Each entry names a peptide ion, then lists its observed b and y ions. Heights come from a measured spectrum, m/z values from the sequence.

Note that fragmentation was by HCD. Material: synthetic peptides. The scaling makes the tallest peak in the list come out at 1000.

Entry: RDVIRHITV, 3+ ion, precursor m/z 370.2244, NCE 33
[110.071,520] = imm H
[118.086,300] = y1
[219.134,160] = y2
[272.135,160] = b2
[320.698,790] = b5(2+)
[371.204,80] = b3
[389.228,1000] = b6(2+)
[445.770,120] = b7(2+)
[484.288,120] = b4
[496.293,40] = b8(2+)
[625.378,20] = y5
[640.389,390] = b5
[777.448,20] = b6

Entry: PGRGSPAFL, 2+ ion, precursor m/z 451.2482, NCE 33
[132.102,180] = y1
[228.122,20] = b5(2+)
[276.648,60] = b6(2+)
[279.170,180] = y2
[311.183,30] = b3
[312.167,110] = b7(2+)
[385.701,20] = b8(2+)
[455.236,90] = b5
[552.289,20] = b6
[623.326,1000] = b7
[770.394,220] = b8
[804.436,10] = y8

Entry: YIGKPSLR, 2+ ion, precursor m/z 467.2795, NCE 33
[175.119,100] = y1
[277.155,60] = b2
[288.203,10] = y2
[300.695,20] = y5(2+)
[329.206,30] = y6(2+)
[334.176,20] = b3
[375.235,10] = y3
[385.748,90] = y7(2+)
[472.288,620] = y4
[600.383,40] = y5
[657.404,1000] = y6
[770.488,90] = y7

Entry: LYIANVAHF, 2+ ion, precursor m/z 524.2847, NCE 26
[166.086,30] = y1
[277.155,640] = b2
[303.145,120] = y2
[374.182,80] = y3
[386.211,70] = y7(2+)
[390.239,80] = b3
[441.745,10] = b8(2+)
[461.276,20] = b4
[467.743,40] = y8(2+)
[473.251,40] = y4
[587.294,150] = y5
[658.331,560] = y6
[771.415,1000] = y7
[882.483,20] = b8
[934.478,150] = y8

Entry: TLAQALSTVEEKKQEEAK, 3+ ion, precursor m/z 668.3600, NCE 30
[147.113,10] = y1
[215.139,380] = b2
[218.150,60] = y2
[286.176,70] = b3
[347.193,30] = y3
[414.235,20] = b4
[485.272,20] = b5
[604.294,20] = y5
[659.846,50] = y11(2+)
[703.362,160] = y12(2+)
[732.389,40] = y6
[759.904,230] = y13(2+)
[795.423,500] = y14(2+)
[859.452,270] = y15(2+)
[894.971,1000] = y16(2+)
[989.526,30] = y8
[1118.569,40] = y9
[1318.685,10] = y11
[1405.717,50] = y12

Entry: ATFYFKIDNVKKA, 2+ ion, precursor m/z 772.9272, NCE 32
[173.092,232] = b2
[218.150,1000] = y2
[320.160,268] = b3
[346.245,322] = y3
[483.224,214] = b4
[531.819,89] = y9(2+)
[559.356,143] = y5
[613.351,179] = y10(2+)
[630.292,107] = b5
[674.383,125] = y6
[686.885,161] = y11(2+)
[728.403,214] = b12(2+)
[737.409,214] = y12(2+)
[787.467,214] = y7
[871.471,161] = b7
[915.562,303] = y8
[986.498,143] = b8
[1062.631,375] = y9
[1100.541,161] = b9
[1199.609,179] = b10
[1225.694,179] = y10
[1327.704,54] = b11
[1372.762,54] = y11

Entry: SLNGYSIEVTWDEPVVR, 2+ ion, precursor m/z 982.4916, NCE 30
[175.119,300] = y1
[201.123,160] = b2
[315.166,40] = b3
[372.188,180] = b4
[470.309,490] = y4
[535.251,40] = b5
[599.351,550] = y5
[622.283,30] = b6
[714.378,310] = y6
[900.457,410] = y7
[963.478,30] = b9
[1001.505,1000] = y8
[1100.573,590] = y9
[1229.616,990] = y10
[1342.700,380] = y11
[1429.732,720] = y12
[1592.796,40] = y13
[1649.817,80] = y14

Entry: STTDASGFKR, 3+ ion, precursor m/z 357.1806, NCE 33
[175.119,510] = y1
[189.087,420] = b2
[225.645,40] = y3(2+)
[254.156,100] = y4(2+)
[297.672,320] = y5(2+)
[303.214,230] = y2
[333.190,190] = y6(2+)
[390.704,190] = y7(2+)
[441.227,70] = y8(2+)
[450.282,180] = y3
[507.304,660] = y4
[594.336,1000] = y5
[665.373,840] = y6
[780.400,460] = y7
[881.448,20] = y8

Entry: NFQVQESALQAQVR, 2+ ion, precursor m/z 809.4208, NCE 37
[175.119,510] = y1
[262.119,260] = b2
[274.187,140] = y2
[390.177,610] = b3
[473.283,260] = y4
[601.342,290] = y5
[714.426,180] = y6
[785.463,310] = y7
[872.495,640] = y8
[1001.537,570] = y9
[1129.596,1000] = y10
[1228.664,570] = y11

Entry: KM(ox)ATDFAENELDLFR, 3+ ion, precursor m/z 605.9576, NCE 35
[175.119,310] = y1
[276.138,40] = b2
[322.187,260] = y2
[347.175,40] = b3
[355.663,10] = b6(2+)
[391.181,40] = b7(2+)
[435.271,650] = y3
[448.222,40] = b4
[455.702,20] = b8(2+)
[512.724,10] = b9(2+)
[550.298,1000] = y4
[563.249,450] = b5
[577.245,60] = b10(2+)
[663.382,800] = y5
[710.318,570] = b6
[781.355,380] = b7
[792.425,290] = y6
[906.468,400] = y7
[910.398,190] = b8
[1024.440,40] = b9
[1035.510,110] = y8
[1106.548,20] = y9
[1153.483,30] = b10

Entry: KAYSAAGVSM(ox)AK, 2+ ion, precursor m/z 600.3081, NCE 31
[147.113,510] = y1
[200.139,490] = b2
[218.150,294] = y2
[363.203,294] = b3
[365.185,216] = y3
[418.219,78] = b9(2+)
[450.235,177] = b4
[452.217,549] = y4
[521.272,216] = b5
[551.286,98] = y5
[592.309,451] = b6
[608.307,530] = y6
[649.330,118] = b7
[679.344,589] = y7
[748.399,294] = b8
[750.381,530] = y8
[835.431,137] = b9
[837.413,745] = y9
[982.466,177] = b10
[1000.477,1000] = y10
[1053.503,216] = b11
[1071.514,765] = y11

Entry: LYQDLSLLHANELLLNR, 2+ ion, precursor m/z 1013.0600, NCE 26
[175.119,120] = y1
[277.155,90] = b2
[289.162,150] = y2
[402.246,180] = y3
[405.213,70] = b3
[515.330,160] = y4
[520.240,250] = b4
[540.301,40] = y9(2+)
[596.844,20] = y10(2+)
[628.414,140] = y5
[633.324,130] = b5
[653.385,30] = y11(2+)
[696.902,110] = y12(2+)
[720.356,110] = b6
[753.444,260] = y13(2+)
[757.457,70] = y6
[810.957,130] = y14(2+)
[833.440,120] = b7
[871.500,240] = y7
[874.986,230] = y15(2+)
[942.537,530] = y8
[946.524,120] = b8
[956.518,100] = y16(2+)
[1079.596,1000] = y9
[1083.583,190] = b9
[1154.620,100] = b10
[1192.680,440] = y10
[1268.663,30] = b11
[1305.764,160] = y11
[1392.796,270] = y12
[1397.706,60] = b12
[1505.880,50] = y13
[1510.790,50] = b13
[1620.907,60] = y14
[1623.874,50] = b14
[1736.958,30] = b15
[1748.965,20] = y15
[1851.001,20] = b16

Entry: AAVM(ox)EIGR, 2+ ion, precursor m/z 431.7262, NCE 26
[143.081,210] = b2
[175.119,30] = y1
[232.140,150] = y2
[242.150,150] = b3
[311.155,150] = y5(2+)
[345.224,140] = y3
[360.689,1000] = y6(2+)
[389.185,60] = b4
[396.208,150] = y7(2+)
[474.267,440] = y4
[518.228,30] = b5
[621.302,830] = y5
[631.312,10] = b6
[720.371,340] = y6
[791.408,40] = y7